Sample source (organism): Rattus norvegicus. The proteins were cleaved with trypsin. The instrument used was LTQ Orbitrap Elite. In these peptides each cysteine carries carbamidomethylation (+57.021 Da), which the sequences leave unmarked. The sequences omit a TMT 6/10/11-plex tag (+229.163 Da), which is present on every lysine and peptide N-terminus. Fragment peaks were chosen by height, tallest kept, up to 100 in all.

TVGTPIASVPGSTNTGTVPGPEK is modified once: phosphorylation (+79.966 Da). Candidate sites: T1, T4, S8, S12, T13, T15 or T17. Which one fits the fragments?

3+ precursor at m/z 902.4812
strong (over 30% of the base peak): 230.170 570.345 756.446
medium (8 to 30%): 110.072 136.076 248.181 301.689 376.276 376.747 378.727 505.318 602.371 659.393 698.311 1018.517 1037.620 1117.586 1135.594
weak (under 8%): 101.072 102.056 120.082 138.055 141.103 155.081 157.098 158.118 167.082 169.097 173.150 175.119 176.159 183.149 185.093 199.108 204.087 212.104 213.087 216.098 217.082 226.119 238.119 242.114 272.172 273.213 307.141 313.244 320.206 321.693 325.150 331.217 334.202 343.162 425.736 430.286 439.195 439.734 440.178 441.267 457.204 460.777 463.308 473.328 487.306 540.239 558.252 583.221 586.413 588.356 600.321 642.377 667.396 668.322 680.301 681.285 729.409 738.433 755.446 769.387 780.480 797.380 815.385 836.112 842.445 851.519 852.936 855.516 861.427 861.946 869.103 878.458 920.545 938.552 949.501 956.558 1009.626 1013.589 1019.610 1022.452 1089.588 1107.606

Agreement with b1 at 331.217 and b2 at 430.286 is found for T4 but not for T1. Checked against b4 at 668.322, b6 at 878.458 and b7 at 949.501: T4 fits, no fit for S8. Fits T4, not S12: b4 at 668.322, b6 at 878.458 and b9 at 1135.594. The peptide is TVGT(+79.97)PIASVPGSTNTGTVPGPEK, with the modification on T4.

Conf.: 0.99
Explained peaks:
- 376.276: y1 +K
- 505.318: y2 +E
- 602.371: y3 +P
- 301.689: y3^2+
- 659.393: y4 +G
- 756.446: y5 +P
- 378.727: y5^2+
- 855.516: y6 +V
- 956.558: y7 +T
- 1013.589: y8 +G
- 331.217: b1 +T
- 430.286: b2 +V
- 487.306: b3 +G
- 668.322: b4 +T(+79.97)
- 878.458: b6 +PI
- 949.501: b7 +A
- 1135.594: b9 +SV
- 738.433: y5-18
- 1089.588: y21-98^2+
- 570.345: b4-98
- 667.396: b5-98
- 780.480: b6-98
- 851.519: b7-98
- 938.552: b8-98
- 1018.517: b8-18
- 1037.620: b9-98
- 1117.586: b9-18
- 1107.606: a9
- 155.081: internal PG
- 157.098: internal VG
- 216.098: internal TN
- 242.114: internal PGS
- 343.162: internal PGST
- 457.204: internal PGSTN
- 558.252: internal PGSTNT
- 102.056: immonium E
- 230.170: tag ion